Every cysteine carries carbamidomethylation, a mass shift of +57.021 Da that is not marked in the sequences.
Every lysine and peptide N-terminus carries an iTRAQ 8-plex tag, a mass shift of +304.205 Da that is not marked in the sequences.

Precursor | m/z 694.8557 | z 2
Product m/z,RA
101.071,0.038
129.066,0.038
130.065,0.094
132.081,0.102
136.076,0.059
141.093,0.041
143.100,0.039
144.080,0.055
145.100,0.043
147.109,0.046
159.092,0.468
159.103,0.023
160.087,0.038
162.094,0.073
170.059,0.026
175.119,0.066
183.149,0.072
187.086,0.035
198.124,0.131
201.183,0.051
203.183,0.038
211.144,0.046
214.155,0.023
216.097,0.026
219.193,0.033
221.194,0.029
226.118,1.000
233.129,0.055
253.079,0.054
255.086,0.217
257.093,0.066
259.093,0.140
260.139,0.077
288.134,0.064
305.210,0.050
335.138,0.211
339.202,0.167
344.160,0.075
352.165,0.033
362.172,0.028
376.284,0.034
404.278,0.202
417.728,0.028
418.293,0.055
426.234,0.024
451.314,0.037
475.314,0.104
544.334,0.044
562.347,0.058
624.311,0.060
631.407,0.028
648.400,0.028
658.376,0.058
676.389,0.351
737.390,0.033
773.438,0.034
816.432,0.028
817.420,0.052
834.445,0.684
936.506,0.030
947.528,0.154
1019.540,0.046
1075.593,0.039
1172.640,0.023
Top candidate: VASNPYTWF (0.99)
Modifications: only the fixed ones | Error: -8.0 ppm | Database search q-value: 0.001 | Protein match: Spectrin alpha chain, non-erythrocytic 1 (SPTAN1, Q13813) | Residues: 2162-2170 | Precursor neutral mass: 1387.697 Da | Specificity: one end was not made by the enzyme | Order not fixed by the main ion series: W8-F9
Fragment ions: Imm-Y 136.076, Imm-W 159.092, whole tag 305.210, y2 352.165, a1 376.284, b1 404.278, b2 475.314, b3-H2O 544.334, b3 562.347, b4-H2O 658.376, b4 676.389, b5 773.438, b6 936.506, b7-H2O 1019.540

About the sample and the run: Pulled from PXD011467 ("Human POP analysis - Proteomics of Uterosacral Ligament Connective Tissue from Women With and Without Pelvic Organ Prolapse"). The sample was obtained from Homo sapiens. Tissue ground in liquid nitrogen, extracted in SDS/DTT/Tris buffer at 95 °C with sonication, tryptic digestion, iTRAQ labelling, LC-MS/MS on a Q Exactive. The sample: material: uterosacral ligament connective tissue. Protease for the digest: trypsin. Instrument: Q Exactive.